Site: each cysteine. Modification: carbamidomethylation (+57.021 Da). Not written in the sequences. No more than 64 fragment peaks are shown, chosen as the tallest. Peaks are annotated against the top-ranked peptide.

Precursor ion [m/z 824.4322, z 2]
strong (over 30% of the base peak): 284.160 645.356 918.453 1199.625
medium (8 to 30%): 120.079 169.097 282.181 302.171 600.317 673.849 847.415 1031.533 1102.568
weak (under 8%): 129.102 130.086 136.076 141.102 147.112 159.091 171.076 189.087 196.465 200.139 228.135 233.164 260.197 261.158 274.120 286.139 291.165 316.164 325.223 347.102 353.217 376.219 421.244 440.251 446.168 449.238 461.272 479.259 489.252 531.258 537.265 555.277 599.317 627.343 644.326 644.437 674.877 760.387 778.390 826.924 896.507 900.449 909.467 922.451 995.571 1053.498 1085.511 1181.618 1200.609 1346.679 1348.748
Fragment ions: 147.11 [y1], 291.17 [y3], 461.27 [y5], 645.36 [y7], 760.39 [y8], 847.42 [y9], 918.45 [y10], 1031.53 [y11], 1102.57 [y12], 1199.63 [y13], 600.32 [y13^2+], 1346.68 [y14], 673.85 [y14^2+], 189.09 [b2], 302.17 [b3], 449.24 [b4], 129.10 [y1-H2O], 130.09 [y1-NH3], 627.34 [y7-H2O], 900.45 [y10-H2O], 1181.62 [y13-H2O], 171.08 [b2-H2O], 284.16 [b3-H2O], 599.32 [b6-H2O], 421.24 [a4], 141.10 [internal PA-CO], 169.10 [internal PA], 228.14 [internal GLG], 233.16 [internal LF-CO], 261.16 [internal LF], 282.18 [internal PAL], 316.16 [internal FPA], 353.22 [internal PALA], 440.25 [internal PALAS], 555.28 [internal PALASD], 120.08 [immonium F]
Best candidate: TSLFPALASDPSGLGSK (confidence 99%)
PTMs: none; Calculated mass: 1646.8516 Da; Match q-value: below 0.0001; From protein: Thioredoxin-like fold domain-containing protein (SMACR_05813, A0A8S8ZGF2); Position in protein: 51-67; Neutral mass: 1646.850 Da; Peptide ends: one end was not made by the enzyme

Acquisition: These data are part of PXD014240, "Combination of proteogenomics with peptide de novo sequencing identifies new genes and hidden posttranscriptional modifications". Sample source (organism): Sordaria macrospora. Digestion was done with trypsin.